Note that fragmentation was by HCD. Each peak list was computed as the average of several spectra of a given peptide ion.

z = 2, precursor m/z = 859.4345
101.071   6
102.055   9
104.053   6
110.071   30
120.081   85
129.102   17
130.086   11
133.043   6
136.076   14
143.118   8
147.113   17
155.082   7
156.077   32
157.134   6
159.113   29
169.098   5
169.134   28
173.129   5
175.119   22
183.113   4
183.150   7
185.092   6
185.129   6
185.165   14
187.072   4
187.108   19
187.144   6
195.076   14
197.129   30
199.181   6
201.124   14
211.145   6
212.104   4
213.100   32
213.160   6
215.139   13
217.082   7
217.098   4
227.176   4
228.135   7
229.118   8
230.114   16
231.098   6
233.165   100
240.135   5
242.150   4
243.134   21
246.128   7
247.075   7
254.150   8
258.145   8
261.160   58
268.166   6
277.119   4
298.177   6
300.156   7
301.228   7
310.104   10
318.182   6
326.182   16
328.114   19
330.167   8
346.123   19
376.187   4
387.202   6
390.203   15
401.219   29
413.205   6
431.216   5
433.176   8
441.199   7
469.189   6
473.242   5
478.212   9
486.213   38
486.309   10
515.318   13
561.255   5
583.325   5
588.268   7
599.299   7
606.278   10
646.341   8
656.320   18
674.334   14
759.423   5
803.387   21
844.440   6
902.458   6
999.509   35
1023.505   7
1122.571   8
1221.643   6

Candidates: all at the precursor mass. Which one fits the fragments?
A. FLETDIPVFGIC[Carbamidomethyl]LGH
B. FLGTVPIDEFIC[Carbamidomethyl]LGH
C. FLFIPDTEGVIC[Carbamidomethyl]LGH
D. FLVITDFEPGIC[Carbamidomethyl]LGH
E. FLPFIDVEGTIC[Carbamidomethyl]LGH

The answer is FLETDIPVFGIC[Carbamidomethyl]LGH, option A.

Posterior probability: 99%
Annotation:
156.077  y1+
213.100  y2+
326.182  y3+
486.213  y4+
599.299  y5+
656.320  y6+
803.387  y7+
902.458  y8+
999.509  y9+
261.160  b2+
390.203  b3+
606.278  b5+
473.242  b4-H2O+
588.268  b5-H2O+
233.165  a2+
169.134  PV-CO internal
183.150  IP-CO internal
197.129  PV internal
201.124  DI-CO internal
211.145  IP internal
215.139  LE-CO internal
217.082  TD internal
229.118  DI internal
231.098  ET internal
243.134  LE internal
318.182  FGI internal
328.114  ETD-H2O internal
330.167  TDI internal
346.123  ETD internal
387.202  IC[Carbamidomethyl]L internal
401.219  PVFG internal
478.212  FGIC[Carbamidomethyl] internal
674.334  PVFGIC[Carbamidomethyl] internal
102.055  imm. E
110.071  imm. H
120.081  imm. F
133.043  imm. C(cam)